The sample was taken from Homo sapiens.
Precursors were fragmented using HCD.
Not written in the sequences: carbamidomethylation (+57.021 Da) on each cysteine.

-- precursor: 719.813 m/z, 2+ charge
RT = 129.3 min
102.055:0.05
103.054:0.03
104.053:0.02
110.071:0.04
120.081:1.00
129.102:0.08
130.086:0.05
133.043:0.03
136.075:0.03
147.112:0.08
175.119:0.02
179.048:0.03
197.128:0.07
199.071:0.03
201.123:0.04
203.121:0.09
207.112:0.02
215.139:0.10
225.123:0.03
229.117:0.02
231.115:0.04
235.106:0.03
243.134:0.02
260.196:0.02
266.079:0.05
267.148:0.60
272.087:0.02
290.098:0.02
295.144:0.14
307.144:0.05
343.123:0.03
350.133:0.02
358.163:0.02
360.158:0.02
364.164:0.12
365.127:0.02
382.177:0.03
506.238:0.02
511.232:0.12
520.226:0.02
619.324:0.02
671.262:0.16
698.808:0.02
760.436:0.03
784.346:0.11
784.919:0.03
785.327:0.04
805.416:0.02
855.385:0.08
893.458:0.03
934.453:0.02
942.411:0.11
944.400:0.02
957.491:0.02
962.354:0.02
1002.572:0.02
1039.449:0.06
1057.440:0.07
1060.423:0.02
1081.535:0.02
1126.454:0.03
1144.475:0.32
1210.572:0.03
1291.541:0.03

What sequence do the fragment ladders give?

The neutral mass of the precursor (m/z 719.813, 2+) is 1437.611 Da.

For the y series, read from the C-terminus and start from water plus a proton (19.018):
y1 147.112: +128.094 = K
y2 307.144: +160.032 = C(+57.02)
y3 364.164: +57.020 = G
y4 511.232: +147.068 = F
y5 671.262: +160.030 = C(+57.02)
y6 784.346: +113.084 = L/I
y7 855.385: +71.039 = A
y8 942.411: +87.026 = S
y9 1057.440: +115.029 = D
y10 1144.475: +87.035 = S
y11 1291.541: +147.066 = F
Remaining mass between the last y ion and MH+: 147.08 = F

We read the b series from the N-terminus, starting from a proton (1.007):
b2 295.144: +294.137 = tentatively F + F
b3 382.177: +87.033 = S

The matched sequence, FFSDSALCFGCK, has a theoretical mass of 1437.606 Da. The steps do not tell L from I, so the letters chosen there are not shown by the ladders.

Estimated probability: 99%
Peak assignments: 120.08 is imm. F, 129.10 is y1-18, 130.09 is y1-17, 133.04 is imm. C(cam), 147.11 is y1, 207.11 is int(FS-28), 235.11 is int(FS), 267.15 is a2, 272.09 is int(SDS-18), 290.10 is int(SDS), 295.14 is b2, 307.14 is y2, 350.13 is int(FSD), 364.16 is y3, 365.13 is int(CFG), 382.18 is b3, 511.23 is y4, 671.26 is y5, 784.35 is y6, 855.39 is y7, 942.41 is y8, 1057.44 is y9, 1126.45 is y10-18, 1144.48 is y10, 1291.54 is y11